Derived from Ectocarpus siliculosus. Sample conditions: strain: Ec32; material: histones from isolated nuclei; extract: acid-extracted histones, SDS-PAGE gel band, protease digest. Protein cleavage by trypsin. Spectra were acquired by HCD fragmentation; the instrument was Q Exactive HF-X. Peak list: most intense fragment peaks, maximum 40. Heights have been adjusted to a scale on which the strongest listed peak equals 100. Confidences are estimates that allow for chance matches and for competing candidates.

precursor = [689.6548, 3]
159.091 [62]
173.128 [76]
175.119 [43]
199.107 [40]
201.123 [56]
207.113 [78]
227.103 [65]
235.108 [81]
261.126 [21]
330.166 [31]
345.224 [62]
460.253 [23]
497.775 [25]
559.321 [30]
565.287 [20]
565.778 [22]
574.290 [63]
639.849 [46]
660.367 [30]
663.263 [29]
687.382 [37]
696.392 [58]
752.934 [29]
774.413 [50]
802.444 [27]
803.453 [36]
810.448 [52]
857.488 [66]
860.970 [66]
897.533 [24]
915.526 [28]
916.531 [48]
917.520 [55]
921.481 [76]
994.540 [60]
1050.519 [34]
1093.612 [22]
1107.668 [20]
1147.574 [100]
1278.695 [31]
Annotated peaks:
  175.119 y1 +R
  345.224 y3 +GL
  460.253 y4 +D
  559.321 y5 +V
  660.367 y6 +T
  774.413 y7 +N
  921.481 y8 +F
  1050.519 y9 +E
  1147.574 y10 +P
  574.290 y10^2
  663.263 b6
  565.287 y10-18^2
  565.778 y10-17^2
  330.166 int TDL
  159.091 imm(W)
Proposed peptides:
1) AM[Oxidation]TDLDWAPEFNTVDGLR (99%)
Mods: oxidation on M2
Calculated monoisotopic mass: 2065.9415 Da
Precursor mass error: +0.5 ppm
Matched intensity: 37%
Bonds covered: 10 of 17
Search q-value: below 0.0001
From protein: 38 kDa ribosome-associated protein (38, D8LDG3)
Protein positions: 328-345
Further peaks fit a co-eluting peptide: YALTDIIGQVHGIGVENLR (3+), giving b2 235.108, y6 687.382, y8 857.488, y9 994.540, y10 1093.612, y12 1278.695